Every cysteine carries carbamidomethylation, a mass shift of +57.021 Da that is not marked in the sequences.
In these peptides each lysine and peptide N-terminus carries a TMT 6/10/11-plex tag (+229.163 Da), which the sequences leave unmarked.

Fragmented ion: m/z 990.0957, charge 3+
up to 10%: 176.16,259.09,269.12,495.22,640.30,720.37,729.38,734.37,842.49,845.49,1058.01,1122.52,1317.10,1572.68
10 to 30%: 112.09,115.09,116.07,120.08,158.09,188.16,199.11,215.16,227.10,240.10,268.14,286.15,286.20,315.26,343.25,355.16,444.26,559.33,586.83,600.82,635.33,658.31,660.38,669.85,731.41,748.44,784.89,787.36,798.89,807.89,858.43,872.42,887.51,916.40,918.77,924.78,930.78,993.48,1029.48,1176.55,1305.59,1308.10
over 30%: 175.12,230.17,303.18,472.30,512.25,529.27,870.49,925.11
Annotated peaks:
m/z 529.27: y4
m/z 230.17: intact tag
m/z 303.18: y2
m/z 175.12: y1
m/z 870.49: b6-NH3
m/z 512.25: y4-NH3
m/z 472.30: b2
m/z 227.10: internal-EP
m/z 787.36: y6
m/z 286.15: y2-NH3
m/z 343.25: b1
m/z 658.31: y5
m/z 916.40: y7
m/z 315.26: a1
m/z 660.38: b4
m/z 1176.55: y9
m/z 635.33: b10-H3PO4(2+)
m/z 1029.48: y8
m/z 444.26: b6(2+)
m/z 355.16: internal-PEQ
m/z 120.08: imm F
m/z 731.41: b5
m/z 600.82: b9(2+)
m/z 559.33: b3
m/z 158.09: y1-NH3
m/z 199.11: internal-EP-CO
m/z 112.09: imm R-NH3
m/z 1305.59: y10
m/z 887.51: b6
m/z 640.30: y5-H2O
m/z 259.09: internal-EE
Candidate peptides: {"LESTARPSES[Phospho]S[Phospho]EEFLEEEPEQR": "95%"}
Formula: C115[13C]4H189N30[15N]O53P2; Monoisotopic mass: 2967.2627 Da; Precursor error: +0.9 ppm; Explained intensity: 65%; Stretches of unproven order: P7-E9, S10-E12, P19-E20

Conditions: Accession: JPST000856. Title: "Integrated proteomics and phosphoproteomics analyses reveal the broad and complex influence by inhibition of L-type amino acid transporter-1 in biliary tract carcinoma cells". organism=Homo sapiens. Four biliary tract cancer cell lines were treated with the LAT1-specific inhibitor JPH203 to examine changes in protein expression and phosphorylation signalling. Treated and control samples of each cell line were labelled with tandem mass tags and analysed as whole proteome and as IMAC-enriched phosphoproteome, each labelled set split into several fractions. Cells treated with JPH203 for 1 day; proteins digested, TMT-labelled, phosphopeptides enriched by immobilized metal affinity chromatography (IMAC) or whole proteome analysed; fractionated; LC-MS/MS on Q Exactive with MS2-based TMT quantitation. Experimental condition: strain: KKU-100; material: biliary tract cancer cells; extract: IMAC phosphopeptide enrichment. The protease here was trypsin. The measurements were made on Q Exactive.